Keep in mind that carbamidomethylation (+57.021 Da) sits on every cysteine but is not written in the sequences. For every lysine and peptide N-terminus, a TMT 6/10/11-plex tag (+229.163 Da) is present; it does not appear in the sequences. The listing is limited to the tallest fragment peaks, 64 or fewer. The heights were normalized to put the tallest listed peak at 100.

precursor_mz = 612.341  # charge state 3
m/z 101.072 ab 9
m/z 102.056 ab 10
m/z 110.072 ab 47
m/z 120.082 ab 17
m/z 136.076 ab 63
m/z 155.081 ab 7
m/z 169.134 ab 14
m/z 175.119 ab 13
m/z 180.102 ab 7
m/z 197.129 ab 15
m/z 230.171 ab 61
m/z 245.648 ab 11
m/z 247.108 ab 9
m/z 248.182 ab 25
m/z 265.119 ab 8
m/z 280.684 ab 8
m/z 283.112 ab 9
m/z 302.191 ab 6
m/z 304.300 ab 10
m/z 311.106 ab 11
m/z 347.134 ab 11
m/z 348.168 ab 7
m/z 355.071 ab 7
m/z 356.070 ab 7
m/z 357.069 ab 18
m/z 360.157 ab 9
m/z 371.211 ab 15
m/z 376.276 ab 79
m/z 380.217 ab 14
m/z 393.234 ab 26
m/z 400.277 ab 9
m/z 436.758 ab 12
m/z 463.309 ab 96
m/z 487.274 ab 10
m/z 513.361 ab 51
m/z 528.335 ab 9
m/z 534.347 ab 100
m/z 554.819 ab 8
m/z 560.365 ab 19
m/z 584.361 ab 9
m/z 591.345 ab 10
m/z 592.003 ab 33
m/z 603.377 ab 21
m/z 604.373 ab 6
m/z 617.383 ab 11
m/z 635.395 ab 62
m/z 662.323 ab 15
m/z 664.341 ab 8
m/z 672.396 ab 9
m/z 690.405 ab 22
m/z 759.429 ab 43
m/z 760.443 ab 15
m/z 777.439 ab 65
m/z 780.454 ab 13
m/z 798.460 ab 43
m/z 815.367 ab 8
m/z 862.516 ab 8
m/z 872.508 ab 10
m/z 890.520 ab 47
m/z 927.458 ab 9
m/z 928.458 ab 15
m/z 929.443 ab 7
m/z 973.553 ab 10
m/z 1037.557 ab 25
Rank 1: YPLSSLM[+15.9949]YTASK, near certain
Formula: C78[13C]8H137N15[15N]2O24S
Monoisotopic mass: 1833.9952 Da
Backbone bonds with an ion: 10 of 11
Protein's organism: Rattus norvegicus
Observed mass: 1834.001 Da
Order not fixed by the main ion series: P2-L3
Fragment matches:
* 136.076 = immonium Y
* 230.171 = tag ion
* 247.108 = internal YT-H2O
* 265.119 = internal YT
* 283.112 = internal M[+15.9949]Y-CO
* 311.106 = internal M[+15.9949]Y
* 376.276 = y1+
* 393.234 = b1+
* 463.309 = y2+
* 534.347 = y3+
* 603.377 = b3+
* 617.383 = y4-H2O+
* 635.395 = y4+
* 672.396 = b4-H2O+
* 690.405 = b4+
* 759.429 = b5-H2O+
* 777.439 = b5+
* 780.454 = y5-H2O+
* 798.460 = y5+
* 872.508 = b6-H2O+
* 890.520 = b6+
* 973.553 = b7-CH4SO+
* 1037.557 = b7+

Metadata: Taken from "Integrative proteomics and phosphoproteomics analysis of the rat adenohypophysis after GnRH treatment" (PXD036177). The material is from Rattus norvegicus. The proteins underwent trypsin digestion. Setup: Q Exactive HF, HCD.